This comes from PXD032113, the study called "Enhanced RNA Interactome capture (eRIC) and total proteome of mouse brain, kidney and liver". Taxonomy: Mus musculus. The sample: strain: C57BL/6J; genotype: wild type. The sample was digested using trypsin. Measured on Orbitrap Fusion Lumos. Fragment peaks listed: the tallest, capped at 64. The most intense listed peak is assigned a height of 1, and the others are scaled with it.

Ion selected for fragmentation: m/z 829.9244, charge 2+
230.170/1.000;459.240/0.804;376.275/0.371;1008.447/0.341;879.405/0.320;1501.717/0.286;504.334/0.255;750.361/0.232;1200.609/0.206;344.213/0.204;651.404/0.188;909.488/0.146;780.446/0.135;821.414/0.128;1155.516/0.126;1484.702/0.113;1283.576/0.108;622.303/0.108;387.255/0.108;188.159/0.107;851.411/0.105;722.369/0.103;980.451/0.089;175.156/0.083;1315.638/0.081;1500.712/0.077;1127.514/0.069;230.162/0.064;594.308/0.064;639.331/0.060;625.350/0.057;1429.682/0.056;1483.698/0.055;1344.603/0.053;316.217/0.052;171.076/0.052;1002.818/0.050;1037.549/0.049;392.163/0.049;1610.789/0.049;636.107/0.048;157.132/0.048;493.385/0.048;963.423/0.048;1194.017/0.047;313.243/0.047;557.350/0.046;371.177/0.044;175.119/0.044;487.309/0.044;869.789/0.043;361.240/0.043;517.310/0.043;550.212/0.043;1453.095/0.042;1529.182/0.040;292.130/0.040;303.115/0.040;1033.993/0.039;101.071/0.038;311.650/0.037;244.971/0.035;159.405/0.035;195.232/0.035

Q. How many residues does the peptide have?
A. It contains 9 residues.

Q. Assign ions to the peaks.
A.
y1	376.28
y2	504.33
y3	651.40
y4	780.45
y5	909.49
y6	1037.55
y7	1200.61
y8	1315.64
b1	344.21
b2	459.24
b3	622.30
b4	750.36
b5	879.41
b6	1008.45
b7	1155.52
b8	1283.58
y2-NH3	487.31
a1	316.22
a3	594.31
a4	722.37
a5	851.41
a6	980.45
a7	1127.51
precursor-NH3 2+	821.41
internal YQ	292.13
internal YQEE	550.21
Q immonium	101.07
whole tag	230.17

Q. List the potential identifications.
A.
1. [+229.1629]-NDYQEEFQK[+229.1629] (very strong)

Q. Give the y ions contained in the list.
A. y1, y2, y3, y4, y5, y6, y7 and y8.